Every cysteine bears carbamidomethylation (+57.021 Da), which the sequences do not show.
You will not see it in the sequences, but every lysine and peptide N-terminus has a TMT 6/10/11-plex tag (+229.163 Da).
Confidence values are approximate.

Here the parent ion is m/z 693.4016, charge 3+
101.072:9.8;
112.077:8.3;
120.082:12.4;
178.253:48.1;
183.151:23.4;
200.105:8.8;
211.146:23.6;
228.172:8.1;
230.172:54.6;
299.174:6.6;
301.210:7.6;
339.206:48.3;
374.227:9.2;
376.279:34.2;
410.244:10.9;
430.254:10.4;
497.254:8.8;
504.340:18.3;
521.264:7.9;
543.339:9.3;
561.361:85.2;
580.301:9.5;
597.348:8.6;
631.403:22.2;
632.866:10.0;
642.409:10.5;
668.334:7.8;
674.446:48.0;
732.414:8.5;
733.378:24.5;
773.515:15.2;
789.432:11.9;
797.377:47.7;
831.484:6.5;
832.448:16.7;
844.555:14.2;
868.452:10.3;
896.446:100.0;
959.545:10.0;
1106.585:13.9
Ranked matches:
- QM[Dioxidation]FEVPIQAVIGQK | 90%
Formula: C88[13C]8H158N20[15N]2O26S
Theoretical neutral mass: 2077.1647 Da
Explained intensity: 71%
Bond coverage: 11 of 13
Peak labels:
mz,ion
101.072,Q immonium
120.082,F immonium
183.151,PI-CO internal
200.105,QA internal
211.146,PI internal
230.172,whole tag
299.174,QAV internal
339.206,PIQ internal
376.279,y1
410.244,PIQA internal
504.340,y2
521.264,b2
561.361,y3
668.334,b3
674.446,y4
773.515,y5
797.377,b4
844.555,y6
868.452,a5
896.446,b5
1106.585,b7

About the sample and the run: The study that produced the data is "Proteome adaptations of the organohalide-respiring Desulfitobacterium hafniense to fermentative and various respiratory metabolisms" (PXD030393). Derived from Desulfitobacterium hafniense DCB-2. Sample details: strain: DCB-2; material: cells; extract: OFF-Gel peptide fraction; fraction: 07. Digestion: trypsin. Measured on Orbitrap Fusion Lumos (HCD).